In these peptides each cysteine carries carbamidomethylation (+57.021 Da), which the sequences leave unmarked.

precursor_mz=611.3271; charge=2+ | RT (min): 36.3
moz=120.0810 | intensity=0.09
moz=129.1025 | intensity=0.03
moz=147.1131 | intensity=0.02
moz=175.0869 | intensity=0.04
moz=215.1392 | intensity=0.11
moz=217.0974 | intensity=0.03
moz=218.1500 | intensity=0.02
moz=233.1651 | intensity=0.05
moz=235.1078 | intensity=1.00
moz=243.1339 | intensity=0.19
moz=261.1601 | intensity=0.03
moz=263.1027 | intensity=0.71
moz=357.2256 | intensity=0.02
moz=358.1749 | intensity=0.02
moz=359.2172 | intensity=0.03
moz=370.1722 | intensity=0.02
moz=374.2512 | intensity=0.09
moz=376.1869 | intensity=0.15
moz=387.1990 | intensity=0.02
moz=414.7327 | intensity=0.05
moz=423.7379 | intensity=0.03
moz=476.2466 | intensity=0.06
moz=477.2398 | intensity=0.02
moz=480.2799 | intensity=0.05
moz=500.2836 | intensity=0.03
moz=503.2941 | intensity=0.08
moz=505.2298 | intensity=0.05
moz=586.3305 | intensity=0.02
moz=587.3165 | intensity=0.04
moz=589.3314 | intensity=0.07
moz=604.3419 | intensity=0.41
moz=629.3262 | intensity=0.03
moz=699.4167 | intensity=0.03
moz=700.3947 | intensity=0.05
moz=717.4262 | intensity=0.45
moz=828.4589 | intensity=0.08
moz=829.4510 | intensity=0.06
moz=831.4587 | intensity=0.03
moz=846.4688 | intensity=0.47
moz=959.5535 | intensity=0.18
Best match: DFLEITERAK
Confidence in the match: 99%
Modifications: none | Elemental formula: C54H88N14O18 | Monoisotopic mass: 1220.6401 Da | Error: -0.4 ppm | Matched intensity: 93% | Backbone bonds with an ion: 8 of 9 | Neutral mass: 1220.640 Da | Residues whose order the peaks leave open: D1-F2
Ion assignments: imm. F = 120.0810 | y1-H2O = 129.1025 | y1 = 147.1131 | int(IT) = 215.1392 | y2 = 218.1500 | int(FL-CO) = 233.1651 | a2 = 235.1078 | int(LE) = 243.1339 | int(FL) = 261.1601 | b2 = 263.1027 | y3-NH3 = 357.2256 | b3-H2O = 358.1749 | y6(2+) = 359.2172 | y3 = 374.2512 | b3 = 376.1869 | int(TER) = 387.1990 | y7-H2O(2+) = 414.7327 | y7(2+) = 423.7379 | y8(2+) = 480.2799 | int(ITER) = 500.2836 | y4 = 503.2941 | b4 = 505.2298 | y5-H2O = 586.3305 | y5-NH3 = 587.3165 | y5 = 604.3419 | y6-H2O = 699.4167 | y6-NH3 = 700.3947 | y6 = 717.4262 | y7-H2O = 828.4589 | y7 = 846.4688 | y8 = 959.5535

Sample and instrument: Sample conditions: run type: standard. The data were collected using HCD fragmentation. Material: synthetic peptides.